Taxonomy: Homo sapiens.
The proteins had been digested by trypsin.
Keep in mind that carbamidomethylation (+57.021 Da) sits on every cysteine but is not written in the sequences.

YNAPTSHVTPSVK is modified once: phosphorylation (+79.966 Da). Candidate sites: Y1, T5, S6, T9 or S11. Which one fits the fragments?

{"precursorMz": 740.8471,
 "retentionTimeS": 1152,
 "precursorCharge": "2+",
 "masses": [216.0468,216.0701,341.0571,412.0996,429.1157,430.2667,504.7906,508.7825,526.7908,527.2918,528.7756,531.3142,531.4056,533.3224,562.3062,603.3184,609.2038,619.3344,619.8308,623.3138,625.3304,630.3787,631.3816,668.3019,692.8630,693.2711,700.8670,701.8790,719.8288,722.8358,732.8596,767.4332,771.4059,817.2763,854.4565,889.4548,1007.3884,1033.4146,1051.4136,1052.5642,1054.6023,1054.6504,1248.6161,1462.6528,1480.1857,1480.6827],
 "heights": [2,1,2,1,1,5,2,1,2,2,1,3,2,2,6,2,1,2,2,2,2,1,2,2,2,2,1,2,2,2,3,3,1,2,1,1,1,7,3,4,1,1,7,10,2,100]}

Looking at y10^2 at 526.7908, y11^2 at 562.3062 and y10 at 1052.5642, the match is with Y1, not with T5. Judged by y10^2 at 526.7908, y11^2 at 562.3062 and y10 at 1052.5642, the fit is to Y1 and not to S6. y5 at 531.3142, y11^2 at 562.3062 and y10 at 1052.5642 will fit Y1 but will not fit T9. The modification is located at Y1, i.e. Y[Phospho]NAPTSHVTPSVK.

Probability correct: 99%
Explained peaks: 430.2667 y4 | 531.3142 y5 | 630.3787 y6 | 767.4332 y7 | 854.4565 y8 | 1052.5642 y10 | 526.7908 y10^2 | 562.3062 y11^2 | 619.3344 y12^2 | 429.1157 b3 | 1051.4136 b9 | 341.0571 b2-NH3 | 609.2038 b5-H2O | 1033.4146 b9-H2O | 1480.6827 p | 527.2918 y10^2 13C | 619.8308 y12^2 13C